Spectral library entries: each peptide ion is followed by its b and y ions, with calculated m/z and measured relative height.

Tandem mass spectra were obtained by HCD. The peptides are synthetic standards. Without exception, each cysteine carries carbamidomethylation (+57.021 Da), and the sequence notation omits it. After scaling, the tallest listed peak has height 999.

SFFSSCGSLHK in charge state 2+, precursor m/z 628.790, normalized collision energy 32
	x = 147.113 rel_int = 121 annotation = y1
	x = 235.108 rel_int = 861 annotation = b2
	x = 284.172 rel_int = 276 annotation = y2
	x = 351.174 rel_int = 34 annotation = y6++
	x = 382.176 rel_int = 103 annotation = b3
	x = 394.690 rel_int = 86 annotation = y7++
	x = 397.256 rel_int = 69 annotation = y3
	x = 438.206 rel_int = 121 annotation = y8++
	x = 469.208 rel_int = 34 annotation = b4
	x = 484.288 rel_int = 34 annotation = y4
	x = 511.740 rel_int = 310 annotation = y9++
	x = 541.309 rel_int = 190 annotation = y5
	x = 585.274 rel_int = 34 annotation = y10++
	x = 701.340 rel_int = 241 annotation = y6
	x = 788.372 rel_int = 465 annotation = y7
	x = 875.404 rel_int = 999 annotation = y8
	x = 1022.472 rel_int = 792 annotation = y9
	x = 1110.467 rel_int = 34 annotation = b10

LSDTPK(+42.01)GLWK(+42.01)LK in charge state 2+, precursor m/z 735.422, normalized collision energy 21
	x = 147.113 rel_int = 110 annotation = y1
	x = 201.123 rel_int = 60 annotation = b2
	x = 260.197 rel_int = 90 annotation = y2
	x = 316.150 rel_int = 100 annotation = b3
	x = 417.198 rel_int = 480 annotation = b4
	x = 430.302 rel_int = 130 annotation = y3
	x = 514.251 rel_int = 10 annotation = b5
	x = 527.326 rel_int = 999 annotation = y8++
	x = 577.850 rel_int = 360 annotation = y9++
	x = 616.382 rel_int = 190 annotation = y4
	x = 635.364 rel_int = 170 annotation = y10++
	x = 678.880 rel_int = 140 annotation = y11++
	x = 684.356 rel_int = 140 annotation = b6
	x = 729.466 rel_int = 60 annotation = y5
	x = 741.378 rel_int = 40 annotation = b7
	x = 786.487 rel_int = 270 annotation = y6
	x = 854.462 rel_int = 120 annotation = b8
	x = 956.593 rel_int = 20 annotation = y7
	x = 1040.541 rel_int = 80 annotation = b9
	x = 1053.646 rel_int = 929 annotation = y8
	x = 1154.693 rel_int = 100 annotation = y9
	x = 1210.647 rel_int = 110 annotation = b10
	x = 1269.720 rel_int = 70 annotation = y10
	x = 1323.731 rel_int = 110 annotation = b11

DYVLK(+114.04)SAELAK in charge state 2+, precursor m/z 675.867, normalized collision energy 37
	x = 147.113 rel_int = 250 annotation = y1
	x = 218.150 rel_int = 240 annotation = y2
	x = 279.098 rel_int = 999 annotation = b2
	x = 331.234 rel_int = 150 annotation = y3
	x = 378.166 rel_int = 280 annotation = b3
	x = 430.745 rel_int = 40 annotation = y7++
	x = 460.277 rel_int = 100 annotation = y4
	x = 487.287 rel_int = 90 annotation = y8++
	x = 531.314 rel_int = 150 annotation = y5
	x = 618.346 rel_int = 579 annotation = y6
	x = 860.484 rel_int = 400 annotation = y7
	x = 891.457 rel_int = 80 annotation = b7
	x = 973.568 rel_int = 350 annotation = y8
	x = 1072.636 rel_int = 110 annotation = y9

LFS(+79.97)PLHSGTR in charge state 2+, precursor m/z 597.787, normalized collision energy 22
	x = 175.119 rel_int = 50 annotation = y1
	x = 261.160 rel_int = 160 annotation = b2
	x = 279.143 rel_int = 50 annotation = y5++
	x = 333.188 rel_int = 130 annotation = y3
	x = 384.212 rel_int = 280 annotation = y7++
	x = 420.220 rel_int = 310 annotation = y4
	x = 428.158 rel_int = 619 annotation = b3
	x = 467.711 rel_int = 999 annotation = y8++
	x = 541.245 rel_int = 390 annotation = y9++
	x = 557.279 rel_int = 360 annotation = y5
	x = 638.295 rel_int = 70 annotation = b5
	x = 767.416 rel_int = 999 annotation = y7
	x = 775.354 rel_int = 220 annotation = b6
	x = 862.386 rel_int = 60 annotation = b7
	x = 934.414 rel_int = 250 annotation = y8

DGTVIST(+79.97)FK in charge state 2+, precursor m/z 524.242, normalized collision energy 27
	x = 147.113 rel_int = 50 annotation = y1
	x = 173.056 rel_int = 80 annotation = b2
	x = 274.103 rel_int = 390 annotation = b3
	x = 294.181 rel_int = 110 annotation = y2
	x = 338.159 rel_int = 20 annotation = y5++
	x = 373.172 rel_int = 130 annotation = b4
	x = 387.694 rel_int = 50 annotation = y6++
	x = 438.217 rel_int = 20 annotation = y7++
	x = 475.195 rel_int = 40 annotation = y3
	x = 486.256 rel_int = 30 annotation = b5
	x = 562.227 rel_int = 340 annotation = y4
	x = 675.311 rel_int = 999 annotation = y5
	x = 774.380 rel_int = 519 annotation = y6
	x = 875.427 rel_int = 50 annotation = y7